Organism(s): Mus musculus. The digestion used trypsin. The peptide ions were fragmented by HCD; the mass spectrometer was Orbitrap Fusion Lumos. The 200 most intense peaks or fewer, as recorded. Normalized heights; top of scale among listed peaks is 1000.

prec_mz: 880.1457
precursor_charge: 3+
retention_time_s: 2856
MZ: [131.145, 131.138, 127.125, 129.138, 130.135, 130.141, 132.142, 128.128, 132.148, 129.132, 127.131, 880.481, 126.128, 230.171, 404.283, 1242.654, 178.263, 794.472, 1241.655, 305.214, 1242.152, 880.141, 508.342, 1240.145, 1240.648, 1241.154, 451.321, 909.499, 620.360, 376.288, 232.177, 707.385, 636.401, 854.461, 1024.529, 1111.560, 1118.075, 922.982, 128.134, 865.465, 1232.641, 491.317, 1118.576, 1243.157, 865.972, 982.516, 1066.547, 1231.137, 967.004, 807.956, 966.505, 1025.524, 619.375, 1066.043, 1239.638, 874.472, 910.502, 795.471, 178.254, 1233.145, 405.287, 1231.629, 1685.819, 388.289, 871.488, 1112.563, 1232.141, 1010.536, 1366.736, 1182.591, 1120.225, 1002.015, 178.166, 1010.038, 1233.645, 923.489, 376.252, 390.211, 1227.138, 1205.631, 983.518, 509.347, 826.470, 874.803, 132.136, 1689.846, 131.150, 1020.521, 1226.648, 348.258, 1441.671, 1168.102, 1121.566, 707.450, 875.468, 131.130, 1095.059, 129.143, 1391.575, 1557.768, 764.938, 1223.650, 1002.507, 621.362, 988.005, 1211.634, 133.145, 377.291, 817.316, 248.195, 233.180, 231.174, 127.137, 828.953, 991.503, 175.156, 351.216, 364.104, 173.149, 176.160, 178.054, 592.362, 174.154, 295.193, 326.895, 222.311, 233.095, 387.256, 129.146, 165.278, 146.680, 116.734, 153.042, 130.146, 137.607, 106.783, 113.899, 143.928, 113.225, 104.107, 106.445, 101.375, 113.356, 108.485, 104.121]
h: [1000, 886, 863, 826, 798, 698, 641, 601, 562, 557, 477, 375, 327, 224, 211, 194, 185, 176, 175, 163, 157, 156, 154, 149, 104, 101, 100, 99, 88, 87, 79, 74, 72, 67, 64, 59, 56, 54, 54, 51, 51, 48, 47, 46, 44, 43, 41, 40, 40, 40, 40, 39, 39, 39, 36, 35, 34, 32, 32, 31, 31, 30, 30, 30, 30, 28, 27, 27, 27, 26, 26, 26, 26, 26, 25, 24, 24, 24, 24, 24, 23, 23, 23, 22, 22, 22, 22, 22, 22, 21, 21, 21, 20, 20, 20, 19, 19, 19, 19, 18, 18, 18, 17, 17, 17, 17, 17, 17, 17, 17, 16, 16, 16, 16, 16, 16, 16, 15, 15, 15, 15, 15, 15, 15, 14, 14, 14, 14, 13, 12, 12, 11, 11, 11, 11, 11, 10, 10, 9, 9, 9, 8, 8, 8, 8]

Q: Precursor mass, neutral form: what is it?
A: The m/z less the proton mass (1.00728), all multiplied by 3, is 2637.415 Da.

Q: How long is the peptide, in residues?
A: 16 residues long.

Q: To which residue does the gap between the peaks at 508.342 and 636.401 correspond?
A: Taking the difference yields 128.059, in agreement with glutamine (Q), residue mass 128.059.

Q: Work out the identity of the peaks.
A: 451.321 [y1], 508.342 [y2], 636.401 [y3], 794.472 [y5], 909.499 [y6], 1024.529 [y7], 828.953 [y10 2+], 1010.038 [y13 2+], 1118.075 [y15 2+], 404.283 [b1], 491.317 [b2], 620.360 [b3], 707.385 [b4], 854.461 [b5], 982.516 [b6], 1111.560 [b7], 1182.591 [b8], 807.956 [b9 2+], 865.465 [b10 2+], 922.982 [b11 2+], 966.505 [b12 2+], 1002.015 [b13 2+], 1066.043 [b14 2+], 619.375 [y3-NH3], 376.288 [a1], 592.362 [a3], 826.470 [a5], 874.472 [p-NH3 3+], 880.141 [p 3+], 305.214 [tag ion], 126.128 [tag reporter], 127.125 [tag reporter], 127.131 [tag reporter], 127.137 [tag reporter], 128.128 [tag reporter], 128.134 [tag reporter], 129.132 [tag reporter], 129.138 [tag reporter], 129.143 [tag reporter], 130.135 [tag reporter], 130.141 [tag reporter], 130.146 [tag reporter], 131.130 [tag reporter], 131.138 [tag reporter], 131.145 [tag reporter], 131.150 [tag reporter], 132.136 [tag reporter], 132.142 [tag reporter], 132.148 [tag reporter], 133.145 [tag reporter], 377.291 [a1 isotope], 405.287 [b1 isotope], 509.347 [y2 isotope], 621.362 [b3 isotope], 795.471 [y5 isotope], 865.972 [b10 2+ isotope], 874.803 [p-NH3 3+ isotope], 880.481 [p 3+ isotope], 910.502 [y6 isotope], 923.489 [b11 2+ isotope], 967.004 [b12 2+ isotope], 983.518 [b6 isotope], 1010.536 [y13 2+ isotope], 1025.524 [y7 isotope], 1066.547 [b14 2+ isotope], 1112.563 [b7 isotope], 1118.576 [y15 2+ isotope]

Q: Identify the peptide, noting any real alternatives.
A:
1. [TMTpro]-VSESFQEAK[TMTpro]DDSAQGK[TMTpro], probability 99%

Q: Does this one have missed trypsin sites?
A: 1, located after K9.

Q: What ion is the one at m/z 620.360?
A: The ion at m/z 620.360 is b3, corresponding to the first 3 residues (VSE), charge 1+.